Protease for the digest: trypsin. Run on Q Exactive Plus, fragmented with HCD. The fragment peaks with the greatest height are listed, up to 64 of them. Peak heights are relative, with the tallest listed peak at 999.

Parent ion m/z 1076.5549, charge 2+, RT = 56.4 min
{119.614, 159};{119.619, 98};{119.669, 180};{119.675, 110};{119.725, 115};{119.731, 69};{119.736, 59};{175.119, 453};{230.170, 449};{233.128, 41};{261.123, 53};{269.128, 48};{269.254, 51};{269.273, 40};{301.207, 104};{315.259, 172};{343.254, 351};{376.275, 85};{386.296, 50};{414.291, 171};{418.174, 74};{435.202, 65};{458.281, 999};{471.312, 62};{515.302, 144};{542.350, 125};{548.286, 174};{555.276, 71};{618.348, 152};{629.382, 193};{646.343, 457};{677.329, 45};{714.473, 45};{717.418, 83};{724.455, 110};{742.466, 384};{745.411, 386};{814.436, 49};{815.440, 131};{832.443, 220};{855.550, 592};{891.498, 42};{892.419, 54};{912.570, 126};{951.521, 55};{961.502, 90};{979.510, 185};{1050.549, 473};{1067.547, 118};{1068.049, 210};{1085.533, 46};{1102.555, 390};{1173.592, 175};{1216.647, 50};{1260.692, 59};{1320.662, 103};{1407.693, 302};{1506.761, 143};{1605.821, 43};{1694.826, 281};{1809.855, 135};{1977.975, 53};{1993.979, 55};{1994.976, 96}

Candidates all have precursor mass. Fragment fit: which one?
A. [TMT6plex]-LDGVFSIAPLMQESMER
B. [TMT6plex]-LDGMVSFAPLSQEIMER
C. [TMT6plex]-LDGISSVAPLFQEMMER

Answer: B
Matches (b and y ions) = 8 for A, 22 for B and 8 for C.

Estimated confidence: confident, 99%
Interpreted peaks:
458.281  b2+
1050.549  b8+
646.343  b4+
175.119  y1+
230.170  cleaved tag
1102.555  y9+
745.411  b5+
343.254  b1+
1407.693  y12+
1694.826  y15+
832.443  b6+
1068.049  prec-H2O++ isotope
979.510  b7+
1173.592  y10+
548.286  y4+
315.259  a1+
618.348  a4+
515.302  b3+
1506.761  y13+
1809.855  y16+
1067.547  prec-H2O++
1320.662  y11+
961.502  b7-H2O+
717.418  a5+
418.174  y3-NH3+
555.276  internal PLSQE
435.202  y3+
1260.692  b10+
951.521  a7+
892.419  y7+
1977.975  b16+
814.436  b6-H2O+
1085.533  y9-NH3+
677.329  y5+